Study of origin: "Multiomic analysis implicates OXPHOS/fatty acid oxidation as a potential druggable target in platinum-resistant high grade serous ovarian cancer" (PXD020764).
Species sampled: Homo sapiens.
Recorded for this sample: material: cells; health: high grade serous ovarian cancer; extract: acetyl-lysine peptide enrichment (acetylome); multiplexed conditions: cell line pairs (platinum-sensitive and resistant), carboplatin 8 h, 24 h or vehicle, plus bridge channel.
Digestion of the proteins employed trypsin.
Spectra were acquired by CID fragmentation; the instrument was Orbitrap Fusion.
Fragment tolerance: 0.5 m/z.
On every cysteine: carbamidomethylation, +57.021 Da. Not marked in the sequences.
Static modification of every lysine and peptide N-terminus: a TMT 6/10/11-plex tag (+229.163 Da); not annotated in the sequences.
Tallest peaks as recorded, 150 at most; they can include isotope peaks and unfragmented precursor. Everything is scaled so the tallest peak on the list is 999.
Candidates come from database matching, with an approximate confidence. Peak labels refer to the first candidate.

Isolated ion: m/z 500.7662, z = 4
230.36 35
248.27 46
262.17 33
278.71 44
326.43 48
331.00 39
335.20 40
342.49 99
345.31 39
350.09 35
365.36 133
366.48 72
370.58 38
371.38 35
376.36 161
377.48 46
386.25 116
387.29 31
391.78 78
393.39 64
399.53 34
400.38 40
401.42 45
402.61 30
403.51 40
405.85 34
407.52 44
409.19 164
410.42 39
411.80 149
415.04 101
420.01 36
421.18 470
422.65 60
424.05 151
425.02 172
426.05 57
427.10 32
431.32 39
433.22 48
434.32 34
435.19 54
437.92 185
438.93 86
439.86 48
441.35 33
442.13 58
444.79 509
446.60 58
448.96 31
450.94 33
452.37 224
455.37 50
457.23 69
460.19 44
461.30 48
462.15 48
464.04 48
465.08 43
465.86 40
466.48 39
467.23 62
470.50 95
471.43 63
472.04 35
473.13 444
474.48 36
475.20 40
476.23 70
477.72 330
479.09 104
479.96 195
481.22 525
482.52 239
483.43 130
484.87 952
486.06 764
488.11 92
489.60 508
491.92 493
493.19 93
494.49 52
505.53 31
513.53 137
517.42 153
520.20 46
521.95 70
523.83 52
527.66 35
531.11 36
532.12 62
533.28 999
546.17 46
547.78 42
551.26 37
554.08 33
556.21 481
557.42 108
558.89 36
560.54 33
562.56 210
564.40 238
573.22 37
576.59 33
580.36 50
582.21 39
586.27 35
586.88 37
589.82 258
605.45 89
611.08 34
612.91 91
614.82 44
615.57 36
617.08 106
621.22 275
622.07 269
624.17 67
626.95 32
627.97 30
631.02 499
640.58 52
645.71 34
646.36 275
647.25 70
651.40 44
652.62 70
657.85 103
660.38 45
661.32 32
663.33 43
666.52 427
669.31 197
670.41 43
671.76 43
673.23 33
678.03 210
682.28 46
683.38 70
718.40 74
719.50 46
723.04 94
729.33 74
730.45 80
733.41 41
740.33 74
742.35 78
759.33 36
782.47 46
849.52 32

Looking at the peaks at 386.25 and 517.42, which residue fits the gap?
Measured gap 131.17 versus residue mass 131.04: a match to methionine (M).

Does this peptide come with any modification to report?
Yes. Modification list: oxidation on M13.

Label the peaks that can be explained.
y_2 = 262.17; b_2 = 386.25; b_2 iso1 = 387.29; y_3 = 409.19; b_9(3+) = 421.18; b_10(3+) = 444.79; y_11(3+) = 452.37; b_3 = 517.42; y_4 = 556.21; b_8(2+) = 562.56; y_9(2+) = 564.40; y_10(2+) = 621.22; b_9(2+) = 631.02; b_4 = 646.36; b_4 iso1 = 647.25; b_10(2+) = 666.52; y_5 = 669.31; y_5 iso1 = 670.41; y_11(2+) = 678.03; b_11(2+) = 723.04; y_6 = 740.33

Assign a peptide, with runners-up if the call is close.
VGMEINHLHALFM[Oxidation]SR
Confidence: very high
Alternatives: none

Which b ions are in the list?
b2, b3, b4, b8, b9, b10 and b11.

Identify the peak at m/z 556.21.
m/z 556.21: y_4, the last 4 residues (FMSR), charge 1+.

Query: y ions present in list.
y2, y3, y4, y5, y6, y9, y10 and y11.